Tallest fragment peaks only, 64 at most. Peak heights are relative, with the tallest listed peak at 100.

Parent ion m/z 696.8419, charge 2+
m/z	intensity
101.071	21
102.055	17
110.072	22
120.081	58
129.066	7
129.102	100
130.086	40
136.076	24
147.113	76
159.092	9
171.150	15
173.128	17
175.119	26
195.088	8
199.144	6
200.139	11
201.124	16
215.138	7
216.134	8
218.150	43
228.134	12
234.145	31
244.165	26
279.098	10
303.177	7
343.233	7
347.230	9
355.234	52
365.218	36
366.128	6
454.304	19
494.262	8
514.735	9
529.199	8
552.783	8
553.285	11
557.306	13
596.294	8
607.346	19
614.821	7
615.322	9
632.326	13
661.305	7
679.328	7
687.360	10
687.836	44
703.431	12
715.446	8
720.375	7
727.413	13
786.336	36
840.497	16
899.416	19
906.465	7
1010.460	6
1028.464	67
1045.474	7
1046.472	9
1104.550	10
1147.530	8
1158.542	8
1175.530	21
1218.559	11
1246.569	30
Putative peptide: EREQQDLEFAK - 0.99
Chemical formula: C59H93N17O22
Calculated monoisotopic mass: 1391.6681 Da
Matched intensity: 57%
Cleavages seen: 6 of 10
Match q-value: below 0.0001
Precursor neutral mass: 1391.669 Da
Residues the ladder does not order: R2-D6
Peak labels: [(147.113, "y1"), (218.150, "y2"), (365.218, "y3"), (494.262, "y4"), (607.346, "y5"), (632.326, "y10^2+"), (786.336, "b6"), (899.416, "b7"), (1028.464, "b8"), (514.735, "b8^2+"), (1175.530, "b9"), (1246.569, "b10"), (129.102, "y1-H2O"), (130.086, "y1-NH3"), (200.139, "y2-H2O"), (201.124, "y2-NH3"), (1010.460, "b8-H2O"), (102.055, "a1"), (1147.530, "a9"), (687.836, "parent-H2O^2+"), (101.071, "Imm-Q"), (120.081, "Imm-F")]

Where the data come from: Species in the dataset: Homo sapiens and Mus musculus. Digestion of the proteins employed trypsin. Instrument of acquisition: Q Exactive.